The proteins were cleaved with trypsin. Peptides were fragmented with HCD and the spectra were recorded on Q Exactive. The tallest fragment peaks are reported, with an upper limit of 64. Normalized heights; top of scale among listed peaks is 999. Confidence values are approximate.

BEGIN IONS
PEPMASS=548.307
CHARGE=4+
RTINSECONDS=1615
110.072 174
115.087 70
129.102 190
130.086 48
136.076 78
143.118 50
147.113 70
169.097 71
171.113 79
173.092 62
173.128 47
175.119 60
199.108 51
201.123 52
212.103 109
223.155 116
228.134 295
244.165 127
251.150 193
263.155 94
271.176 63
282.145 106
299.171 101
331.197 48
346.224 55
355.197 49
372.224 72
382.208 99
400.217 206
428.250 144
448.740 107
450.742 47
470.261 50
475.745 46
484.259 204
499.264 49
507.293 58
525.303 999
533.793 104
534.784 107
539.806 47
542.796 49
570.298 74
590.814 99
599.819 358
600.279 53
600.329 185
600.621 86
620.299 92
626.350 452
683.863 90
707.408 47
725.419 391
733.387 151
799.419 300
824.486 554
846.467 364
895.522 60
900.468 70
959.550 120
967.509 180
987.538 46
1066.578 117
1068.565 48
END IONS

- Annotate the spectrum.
  147.113 -> y1 | 244.165 -> y2 | 331.197 -> y3 | 428.250 -> y4 | 525.303 -> y5 | 263.155 -> y5++ | 626.350 -> y6 | 725.419 -> y7 | 824.486 -> y8 | 895.522 -> y9 | 228.134 -> b3 | 299.171 -> b4 | 400.217 -> b5 | 987.538 -> b11 | 542.796 -> b12++ | 599.819 -> b13++ | 683.863 -> b15++ | 129.102 -> y1-H2O | 130.086 -> y1-NH3 | 507.293 -> y5-H2O | 707.408 -> y7-H2O | 382.208 -> b5-H2O | 1066.578 -> b12-H2O | 533.793 -> b12-H2O++ | 590.814 -> b13-H2O++ | 271.176 -> a4 | 372.224 -> a5 | 143.118 -> internal GL-CO | 169.097 -> internal AP | 171.113 -> internal GL | 173.092 -> internal AT | 173.128 -> internal VT-CO | 199.108 -> internal TP | 201.123 -> internal VT | 212.103 -> internal PN | 282.145 -> internal PPS | 110.072 -> H immonium

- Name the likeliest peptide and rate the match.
  GGLATPPHKGAPNPAVVTPPSPK
How sure: near certain
Likely co-fragmented peptide: HLLIGVSSDR, 2+, precursor 548.81. Ions: 175.119 -> y1 | 251.150 -> b2 | 620.299 -> y6 | 733.387 -> y7 | 846.467 -> y8 | 959.550 -> y9